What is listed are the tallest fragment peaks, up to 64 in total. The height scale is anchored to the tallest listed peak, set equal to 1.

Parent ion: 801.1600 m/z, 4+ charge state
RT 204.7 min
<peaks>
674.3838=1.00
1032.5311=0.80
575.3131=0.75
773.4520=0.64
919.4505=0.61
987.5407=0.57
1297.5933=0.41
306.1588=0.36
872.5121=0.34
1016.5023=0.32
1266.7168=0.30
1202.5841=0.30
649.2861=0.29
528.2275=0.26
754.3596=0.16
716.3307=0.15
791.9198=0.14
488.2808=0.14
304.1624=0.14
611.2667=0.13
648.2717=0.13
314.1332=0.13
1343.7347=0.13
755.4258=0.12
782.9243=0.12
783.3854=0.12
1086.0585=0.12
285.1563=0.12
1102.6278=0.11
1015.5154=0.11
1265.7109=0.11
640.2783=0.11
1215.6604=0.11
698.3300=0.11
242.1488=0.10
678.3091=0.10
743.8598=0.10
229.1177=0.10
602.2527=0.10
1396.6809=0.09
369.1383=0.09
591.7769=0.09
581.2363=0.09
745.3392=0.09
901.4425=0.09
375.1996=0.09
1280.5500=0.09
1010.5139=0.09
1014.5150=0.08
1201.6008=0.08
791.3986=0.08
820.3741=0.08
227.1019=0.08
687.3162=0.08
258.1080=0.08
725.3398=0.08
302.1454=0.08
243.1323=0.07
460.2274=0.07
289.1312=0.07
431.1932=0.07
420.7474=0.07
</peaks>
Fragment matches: 674.38 -> y6, 1032.53 -> b9, 575.31 -> y5, 773.45 -> y7, 919.45 -> b8, 987.54 -> y9, 872.51 -> y8, 528.23 -> internal PESVD, 488.28 -> y4, 304.16 -> y2, 314.13 -> internal PSE, 1015.52 -> b9-NH3, 1215.66 -> y11, 242.15 -> internal LQ, 229.12 -> internal N[Deamidated]L, 901.44 -> b8-H2O, 375.20 -> y3, 1014.52 -> b9-H2O, 820.37 -> b7, 227.10 -> internal PE, 258.11 -> internal QE, 243.13 -> b4-H2O^2, 460.23 -> b8^2
Suggested sequence: YNKPSETVIPESVDGLQEN[Deamidated]LDVVVSLAER [50%] / YNKPSETVIPESVDGLQ[Deamidated]ENLDVVVSLAER [20%] / YNKPSETVIPESVDGLQENLDVVVSLAER at M+1 [15%]
Source protein: Cell division cycle protein 16 homolog (CDC16, Q13042); Location: 212-240; Organism: Homo sapiens; Precursor neutral mass: 3200.611 Da

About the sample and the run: The material is from Homo sapiens. Conditions of this sample: material: cultured cells; medium: RPMI 1640 with 10% fetal calf serum. The proteins underwent trypsin digestion. Note that fragmentation was by HCD.